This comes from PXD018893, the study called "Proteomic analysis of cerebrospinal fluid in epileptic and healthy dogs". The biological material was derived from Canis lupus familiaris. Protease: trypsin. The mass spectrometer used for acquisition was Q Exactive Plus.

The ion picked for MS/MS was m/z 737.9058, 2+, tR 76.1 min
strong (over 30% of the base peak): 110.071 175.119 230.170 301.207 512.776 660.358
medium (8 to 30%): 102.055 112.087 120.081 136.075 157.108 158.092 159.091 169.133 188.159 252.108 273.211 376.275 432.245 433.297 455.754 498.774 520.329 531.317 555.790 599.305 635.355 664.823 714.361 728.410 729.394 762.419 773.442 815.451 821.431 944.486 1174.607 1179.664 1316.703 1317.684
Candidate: [TMT6plex]-AMVELHNLYR (confident, 99%)
Modifications: a TMT 6/10/11-plex tag on the N-terminus | Molecular formula: C63[13C]4H108N17[15N]O17S | Intensity explained: 65% | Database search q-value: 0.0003 | Order not fixed by the main ion series: L8-Y9
Matched peaks: intact tag = 230.170, immonium H = 110.071, y_1 = 175.119, b_4 = 660.358, b_1 = 301.207, b_7^2 = 512.776, immonium Y = 136.075, b_5 = 773.442, b_2 = 432.245, b_6^2 = 455.754, a_1 = 273.211, immonium R-NH3 = 112.087, y_6 = 815.451, precursor-NH3^2 = 729.394, y_9 = 1174.607, internal-HN = 252.108, y_1-H2O = 157.108, immonium E = 102.055, b_3 = 531.317, y_7 = 944.486, y_1-NH3 = 158.092